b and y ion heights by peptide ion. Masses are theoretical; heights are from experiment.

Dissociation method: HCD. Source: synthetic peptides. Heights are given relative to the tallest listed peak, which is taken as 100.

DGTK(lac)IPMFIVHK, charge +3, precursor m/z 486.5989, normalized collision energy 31
147.113 → 21 y1
173.056 → 18 b2
192.124 → 2 y3++
237.613 → 3 b4++
248.666 → 8 y4++
274.103 → 16 b3
284.172 → 88 y2
294.155 → 2 b5++
322.200 → 15 y5++
342.682 → 2 b6++
383.240 → 59 y3
387.720 → 4 y6++
436.247 → 71 y7++
474.219 → 36 b4
492.789 → 9 y8++
496.324 → 40 y4
587.304 → 36 b5
643.393 → 100 y5
684.356 → 17 b6
774.433 → 37 y6
815.397 → 3 b7
871.486 → 59 y7
962.465 → 1 b8
984.570 → 6 y8

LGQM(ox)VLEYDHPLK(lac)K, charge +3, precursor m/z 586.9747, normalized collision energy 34
147.113 → 37 y1
171.113 → 17 b2
299.171 → 22 b3
347.229 → 32 y2
347.716 → 15 y5++
446.207 → 17 b4
460.313 → 8 y3
486.761 → 16 y7++
551.282 → 26 y8++
557.366 → 100 y4
607.824 → 62 y9++
657.359 → 25 y10++
694.425 → 28 y5
730.876 → 17 y11++
809.452 → 25 y6
972.515 → 31 y7
1101.557 → 46 y8
1214.642 → 41 y9
1313.710 → 17 y10

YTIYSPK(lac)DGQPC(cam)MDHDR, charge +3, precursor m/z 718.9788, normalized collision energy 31
175.119 → 43 y1
265.118 → 44 b2
271.620 → 2 y4++
290.146 → 11 y2
378.202 → 19 b3
427.205 → 38 y3
465.681 → 1 y7++
541.266 → 22 b4
542.232 → 9 y4
628.298 → 6 b5
661.817 → 1 b11++
673.272 → 16 y5
715.793 → 3 y11++
807.352 → 3 b13++
807.835 → 100 y13++
925.467 → 1 b7
1097.515 → 1 b9
1115.436 → 3 y9
1527.631 → 2 y12

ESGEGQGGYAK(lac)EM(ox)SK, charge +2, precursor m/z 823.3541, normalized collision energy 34
147.113 → 68 y1
234.145 → 38 y2
381.180 → 51 y3
510.223 → 39 y4
710.339 → 53 y5
781.376 → 66 y6
1058.482 → 100 y9
1243.562 → 36 y11

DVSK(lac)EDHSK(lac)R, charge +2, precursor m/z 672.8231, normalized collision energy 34
175.119 → 19 y1
215.103 → 27 b2
357.680 → 2 y5++
375.235 → 9 y2
422.201 → 3 y6++
462.267 → 34 y3
502.251 → 2 b4
522.259 → 31 y7++
565.775 → 100 y8++
599.326 → 58 y4
615.310 → 13 y9++
714.353 → 45 y5
746.320 → 1 b6
843.396 → 74 y6
883.379 → 5 b7
970.411 → 2 b8
1043.512 → 26 y7
1130.544 → 64 y8
1170.527 → 2 b9

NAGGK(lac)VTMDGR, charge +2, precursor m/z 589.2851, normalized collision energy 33
175.119 → 10 y1
186.087 → 36 b2
232.140 → 46 y2
243.109 → 6 b3
300.130 → 6 b4
347.167 → 9 y3
439.724 → 2 y7++
478.208 → 13 y4
500.246 → 6 b5
502.229 → 1 b10++
532.264 → 1 y10++
579.255 → 81 y5
599.315 → 1 b6
678.324 → 79 y6
878.440 → 15 y7
935.461 → 33 y8
992.483 → 100 y9
1063.520 → 5 y10

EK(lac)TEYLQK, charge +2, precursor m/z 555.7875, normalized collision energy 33
147.113 → 100 y1
275.171 → 24 y2
330.166 → 16 b2
388.255 → 17 y3
551.319 → 28 y4
680.361 → 19 y5
781.409 → 83 y6

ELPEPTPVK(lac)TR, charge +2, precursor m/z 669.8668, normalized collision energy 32
175.119 → 16 y1
243.134 → 13 b2
276.167 → 2 y2
336.706 → 22 y5++
340.187 → 2 b3
387.229 → 6 y6++
435.756 → 54 y7++
476.283 → 2 y3
548.803 → 33 y9++
566.282 → 2 b5
575.351 → 3 y4
605.346 → 3 y10++
672.404 → 48 y5
773.452 → 6 y6
870.504 → 100 y7
999.547 → 9 y8
1063.567 → 1 b9
1096.600 → 21 y9
1209.684 → 1 y10

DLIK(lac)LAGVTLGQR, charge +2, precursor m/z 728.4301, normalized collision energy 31
175.119 → 8 y1
229.118 → 46 b2
303.178 → 4 y2
342.202 → 24 b3
360.199 → 13 y3
473.283 → 9 y4
492.292 → 1 b9++
542.318 → 32 b4
557.833 → 6 y10++
574.331 → 28 y5
614.375 → 2 y11++
641.374 → 1 b12++
655.403 → 8 b5
673.399 → 7 y6
726.440 → 4 b6
730.421 → 75 y7
783.461 → 3 b7
801.458 → 100 y8
882.529 → 1 b8
914.542 → 82 y9
983.577 → 1 b9
1096.661 → 1 b10
1114.658 → 46 y10
1227.742 → 5 y11
1281.741 → 1 b12

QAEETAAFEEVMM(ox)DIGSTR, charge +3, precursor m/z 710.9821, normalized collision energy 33
175.119 → 64 y1
276.167 → 22 y2
363.199 → 30 y3
420.220 → 100 y4
533.304 → 67 y5
648.331 → 74 y6
795.367 → 69 y7
926.407 → 84 y8